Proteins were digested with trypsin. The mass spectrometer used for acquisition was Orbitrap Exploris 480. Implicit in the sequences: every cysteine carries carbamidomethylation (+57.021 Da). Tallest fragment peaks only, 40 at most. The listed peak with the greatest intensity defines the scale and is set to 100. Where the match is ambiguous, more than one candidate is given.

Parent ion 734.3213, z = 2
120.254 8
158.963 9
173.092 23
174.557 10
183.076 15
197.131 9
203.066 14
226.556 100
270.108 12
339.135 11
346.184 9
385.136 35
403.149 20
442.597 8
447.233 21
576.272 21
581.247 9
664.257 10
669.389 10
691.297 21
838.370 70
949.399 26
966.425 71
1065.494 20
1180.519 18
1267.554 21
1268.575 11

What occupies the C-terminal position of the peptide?
R, arginine.

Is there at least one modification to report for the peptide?
No, none.

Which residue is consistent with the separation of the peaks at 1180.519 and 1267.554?
Gap: 87.035 | Match: serine (S) | Residue mass: 87.032

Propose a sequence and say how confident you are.
  EASDVQFDETGNR (prob. 0.99)

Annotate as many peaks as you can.
y3	346.184
y4	447.233
y5	576.272
y6	691.297
y7	838.370
y8	966.425
y9	1065.494
y10	1180.519
y11	1267.554
b4	403.149
y8-NH3	949.399
b2-H2O	183.076
b3-H2O	270.108
b4-H2O	385.136
a2	173.092
int SD	203.066

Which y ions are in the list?
y3, y4, y5, y6, y7, y8, y9, y10 and y11.